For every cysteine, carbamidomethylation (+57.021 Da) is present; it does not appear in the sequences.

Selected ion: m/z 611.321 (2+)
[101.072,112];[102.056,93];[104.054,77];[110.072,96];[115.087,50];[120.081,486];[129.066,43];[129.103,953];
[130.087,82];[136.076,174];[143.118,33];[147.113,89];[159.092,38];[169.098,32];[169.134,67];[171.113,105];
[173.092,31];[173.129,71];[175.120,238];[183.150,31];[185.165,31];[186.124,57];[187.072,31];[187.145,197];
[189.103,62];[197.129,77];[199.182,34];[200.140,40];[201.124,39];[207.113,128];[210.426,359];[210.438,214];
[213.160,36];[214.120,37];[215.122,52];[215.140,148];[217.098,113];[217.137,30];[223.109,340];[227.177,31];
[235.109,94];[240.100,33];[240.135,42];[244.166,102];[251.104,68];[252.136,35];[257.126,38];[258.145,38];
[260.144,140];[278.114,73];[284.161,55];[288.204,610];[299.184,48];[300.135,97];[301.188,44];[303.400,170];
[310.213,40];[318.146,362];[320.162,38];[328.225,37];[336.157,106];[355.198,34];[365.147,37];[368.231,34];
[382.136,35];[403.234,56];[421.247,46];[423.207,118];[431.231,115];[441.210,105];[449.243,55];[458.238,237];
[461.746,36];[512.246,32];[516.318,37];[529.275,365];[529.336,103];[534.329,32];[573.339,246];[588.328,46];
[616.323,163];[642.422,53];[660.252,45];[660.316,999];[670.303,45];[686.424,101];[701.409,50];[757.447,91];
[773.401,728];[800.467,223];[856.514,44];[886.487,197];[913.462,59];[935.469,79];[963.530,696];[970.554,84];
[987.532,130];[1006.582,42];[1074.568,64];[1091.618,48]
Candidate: FSTLIMAPGER
Estimated confidence: 0.99
PTMs: none | Molecular formula: C54H88N14O16S | Matched intensity: 37% | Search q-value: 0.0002 | Source protein: Congested-like trachea protein (colt, Q9VQG4) | Protein positions: 128-138 | Peptide ends: one end was not made by the enzyme | Stretches of unproven order: P8-E10
Labelled peaks:
102.056  imm(E)
104.054  imm(M)
120.081  imm(F)
175.120  y1
207.113  a2
217.098  b2-H2O
235.109  b2
310.213  TLI-H2O internal
318.146  b3-H2O
328.225  TLI internal
336.157  b3
421.247  a4
431.231  b4-H2O
441.210  y4-NH3
449.243  b4
458.238  y4
512.246  y5-NH3
529.275  y5
660.316  y6
773.401  y7
886.487  y8
987.532  y9
1074.568  y10

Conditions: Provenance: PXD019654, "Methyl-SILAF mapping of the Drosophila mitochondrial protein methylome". organism=Drosophila melanogaster. Digestion of the proteins employed trypsin. Fragmentation by HCD.